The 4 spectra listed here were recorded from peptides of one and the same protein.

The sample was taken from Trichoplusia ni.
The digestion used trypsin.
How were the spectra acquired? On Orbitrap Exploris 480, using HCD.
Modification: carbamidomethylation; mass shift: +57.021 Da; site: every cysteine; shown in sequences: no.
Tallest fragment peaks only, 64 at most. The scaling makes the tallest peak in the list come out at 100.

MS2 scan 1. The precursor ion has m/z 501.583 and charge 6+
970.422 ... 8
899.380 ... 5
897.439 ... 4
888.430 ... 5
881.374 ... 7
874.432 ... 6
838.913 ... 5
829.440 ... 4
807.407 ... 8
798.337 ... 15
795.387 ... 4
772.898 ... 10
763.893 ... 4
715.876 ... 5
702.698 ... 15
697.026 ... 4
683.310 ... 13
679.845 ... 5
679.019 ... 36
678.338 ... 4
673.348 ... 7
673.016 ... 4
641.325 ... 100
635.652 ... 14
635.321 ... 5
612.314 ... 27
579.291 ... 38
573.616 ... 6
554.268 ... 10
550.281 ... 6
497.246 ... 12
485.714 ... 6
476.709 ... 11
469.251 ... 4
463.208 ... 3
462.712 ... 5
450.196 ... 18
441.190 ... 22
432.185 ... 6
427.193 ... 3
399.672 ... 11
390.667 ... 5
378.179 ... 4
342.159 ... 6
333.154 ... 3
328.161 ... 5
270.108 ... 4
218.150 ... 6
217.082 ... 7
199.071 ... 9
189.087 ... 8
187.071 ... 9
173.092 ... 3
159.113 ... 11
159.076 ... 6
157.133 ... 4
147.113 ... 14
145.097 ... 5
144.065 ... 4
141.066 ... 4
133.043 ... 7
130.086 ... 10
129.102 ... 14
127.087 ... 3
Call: GPRGEGEDTALSVSHRPHRCTVLNCAK
Assignment confidence: 99%
Fragment assignments: y16+++ (641.325); y14+++ (579.291); y17+++ (679.019); y15+++ (612.314); b9-H2O++ (441.190); b9++ (450.196); b8+ (798.337); y18+++ (702.698); y1-H2O+ (129.102); y1+ (147.113); b7+ (683.310); b5+ (497.246); b8++ (399.672); b10-H2O++ (476.709); b6+ (554.268); y1-NH3+ (130.086); internal DT-H2O (199.071); internal GE (187.071); internal DT-CO (189.087); b10+ (970.422); Imm-C(cam) (133.043); b9-H2O+ (881.374); internal DT (217.082); b10++ (485.714); y2+ (218.150); y13+++ (550.281); internal GE-CO (159.076); b7++ (342.159); internal TA-CO (145.097); b9+ (899.380); b8-H2O++ (390.667); y11++ (678.338); y3+ (378.179); a5+ (469.251); internal TA (173.092); b7-H2O++ (333.154); a2+ (127.087)

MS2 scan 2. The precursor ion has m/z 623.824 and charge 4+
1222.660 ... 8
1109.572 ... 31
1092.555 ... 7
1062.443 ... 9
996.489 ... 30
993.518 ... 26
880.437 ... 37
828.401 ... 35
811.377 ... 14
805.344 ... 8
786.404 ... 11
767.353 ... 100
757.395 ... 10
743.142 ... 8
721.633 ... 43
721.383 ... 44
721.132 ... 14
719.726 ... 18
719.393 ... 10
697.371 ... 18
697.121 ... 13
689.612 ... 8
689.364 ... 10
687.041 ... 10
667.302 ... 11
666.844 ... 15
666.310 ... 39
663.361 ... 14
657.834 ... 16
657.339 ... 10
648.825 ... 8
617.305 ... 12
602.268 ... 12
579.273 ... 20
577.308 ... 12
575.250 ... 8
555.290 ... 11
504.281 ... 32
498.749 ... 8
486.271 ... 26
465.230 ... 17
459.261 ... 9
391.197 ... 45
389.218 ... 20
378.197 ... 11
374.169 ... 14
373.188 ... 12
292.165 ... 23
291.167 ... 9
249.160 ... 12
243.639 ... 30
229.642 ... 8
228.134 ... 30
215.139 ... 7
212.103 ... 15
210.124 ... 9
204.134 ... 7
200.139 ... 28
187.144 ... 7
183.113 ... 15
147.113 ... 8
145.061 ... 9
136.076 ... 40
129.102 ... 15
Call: QVYIPNYNKPNPALITSNSSSGK
Assignment confidence: 99%
Fragment assignments: y8+ (767.353); b3+ (391.197); Imm-Y (136.076); y7+ (666.310); y9+ (880.437); b4+ (504.281); b2+ (228.134); a2+ (200.139); b4-H2O+ (486.271); y10+ (993.518); y6+ (579.273); b6-H2O+ (697.371); y5+ (465.230); y1-H2O+ (129.102); internal PN (212.103); b3-NH3+ (374.169); b3-H2O+ (373.188); internal PNYNK (617.305); y4+ (378.197); b11-H2O++ (657.339); b2-H2O+ (210.124); internal SG (145.061); y3+ (291.167); y1+ (147.113); internal IT (215.139); internal IT-CO (187.144); y2+ (204.134); b20-H2O++ (1092.555)

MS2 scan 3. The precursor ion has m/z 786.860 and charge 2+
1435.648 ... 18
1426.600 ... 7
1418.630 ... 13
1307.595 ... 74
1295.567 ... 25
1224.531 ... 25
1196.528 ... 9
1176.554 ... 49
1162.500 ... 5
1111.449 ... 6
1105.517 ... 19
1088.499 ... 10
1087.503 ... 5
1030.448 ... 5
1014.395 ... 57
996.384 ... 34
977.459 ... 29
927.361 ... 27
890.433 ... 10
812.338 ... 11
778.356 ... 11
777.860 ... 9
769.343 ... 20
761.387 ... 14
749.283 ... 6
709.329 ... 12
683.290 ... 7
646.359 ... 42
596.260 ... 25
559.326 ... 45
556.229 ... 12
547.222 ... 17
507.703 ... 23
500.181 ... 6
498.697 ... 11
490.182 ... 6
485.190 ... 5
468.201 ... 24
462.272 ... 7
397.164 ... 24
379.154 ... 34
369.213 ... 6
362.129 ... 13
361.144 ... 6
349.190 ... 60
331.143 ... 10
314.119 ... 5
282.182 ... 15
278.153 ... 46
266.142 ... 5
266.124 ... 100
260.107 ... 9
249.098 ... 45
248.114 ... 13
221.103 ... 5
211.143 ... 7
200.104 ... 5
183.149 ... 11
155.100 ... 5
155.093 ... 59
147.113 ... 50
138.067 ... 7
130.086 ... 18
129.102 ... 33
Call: HQMAQSEDSPIAMK
Assignment confidence: 99%
Fragment assignments: b2+ (266.124); y12+ (1307.595); y3+ (349.190); b9+ (1014.395); y1+ (147.113); y11+ (1176.554); y2+ (278.153); y5+ (559.326); b2-NH3+ (249.098); y6+ (646.359); b3-H2O+ (379.154); b9-H2O+ (996.384); y1-H2O+ (129.102); y9+ (977.459); b8+ (927.361); b5+ (596.260); b12+ (1295.567); b11+ (1224.531); b4+ (468.201); b3+ (397.164); b9++ (507.703); y10+ (1105.517); y13+ (1435.648); y1-NH3+ (130.086); b10-H2O++ (547.222); internal PIA (282.182); y7+ (761.387); y13-NH3+ (1418.630); b2-H2O+ (248.114); b10++ (556.229); y13-H2O++ (709.329); precursor-H2O++ 13C (778.356); b9-H2O++ (498.697); b7+ (812.338); internal PI-CO (183.149); internal QMA (331.143); y8+ (890.433); y10-NH3+ (1088.499); precursor-H2O++ (777.860); a11+ (1196.528); internal QM (260.107); b13+ (1426.600); internal PI (211.143); b6+ (683.290); y4+ (462.272); b10+ (1111.449); internal SPIA (369.213); y10-H2O+ (1087.503); internal AQ (200.104)

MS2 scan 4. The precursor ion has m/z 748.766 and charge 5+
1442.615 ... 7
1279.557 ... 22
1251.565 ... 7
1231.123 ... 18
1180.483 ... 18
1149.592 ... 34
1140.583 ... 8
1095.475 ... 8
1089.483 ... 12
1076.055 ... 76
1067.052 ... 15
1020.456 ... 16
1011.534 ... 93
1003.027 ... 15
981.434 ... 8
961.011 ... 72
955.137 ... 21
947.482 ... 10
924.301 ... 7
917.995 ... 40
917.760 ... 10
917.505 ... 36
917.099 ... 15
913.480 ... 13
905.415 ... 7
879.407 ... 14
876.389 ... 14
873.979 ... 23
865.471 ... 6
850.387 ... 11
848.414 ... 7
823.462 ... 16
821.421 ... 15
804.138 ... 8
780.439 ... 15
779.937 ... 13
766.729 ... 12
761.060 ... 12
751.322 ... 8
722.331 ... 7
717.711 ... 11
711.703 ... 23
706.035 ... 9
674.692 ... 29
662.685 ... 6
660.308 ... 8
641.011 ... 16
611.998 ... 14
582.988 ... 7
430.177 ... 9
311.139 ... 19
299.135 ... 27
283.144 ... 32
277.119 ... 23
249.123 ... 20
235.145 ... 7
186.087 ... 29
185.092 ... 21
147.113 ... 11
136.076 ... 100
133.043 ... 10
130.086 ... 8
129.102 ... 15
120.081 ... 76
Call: (+42.01)-AANMYRVGDCVYFETSSTSPYQIRRIEELNK
Assignment confidence: 99%
Fragment assignments: Imm-Y (136.076); y17++ (1011.534); y18++ (1076.055); Imm-F (120.081); y16++ (961.011); y19++ (1149.592); internal YF-CO (283.144); y17+++ (674.692); internal AN (186.087); b3+ (299.135); y14++ (873.979); internal FE (277.119); b11+ (1279.557); b2+ (185.092); internal FE-CO (249.123); internal YF (311.139); y20++ (1231.123); b10+ (1180.483); y13++ (823.462); b9+ (1020.456); y16+++ (641.011); y17-NH3++ (1003.027); y18-H2O++ (1067.052); y1-H2O+ (129.102); y12++ 13C (780.439); y15+++ (611.998); y12++ (779.937); y19+++ (766.729); y1+ (147.113); y18+++ (717.711); Imm-C(cam) (133.043); b4+ (430.177); y1-NH3+ (130.086); y19-H2O++ (1140.583); a11+ (1251.565); b7+ (848.414); y14+++ (582.988); b12+ (1442.615); y14-NH3++ (865.471)

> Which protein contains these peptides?
Metastasis-associated protein MTA3 (LOC113504993, A0A7E5WRR6).

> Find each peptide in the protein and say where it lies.
AANMYRVGDCVYFETSSTSPYQIRRIEELNK (2-32), HQMAQSEDSPIAMK (62-75), QVYIPNYNKPNPALITSNSSSGK (373-395), GPRGEGEDTALSVSHRPHRCTVLNCAK (472-498).

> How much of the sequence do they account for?
95 of 843 residues (11%).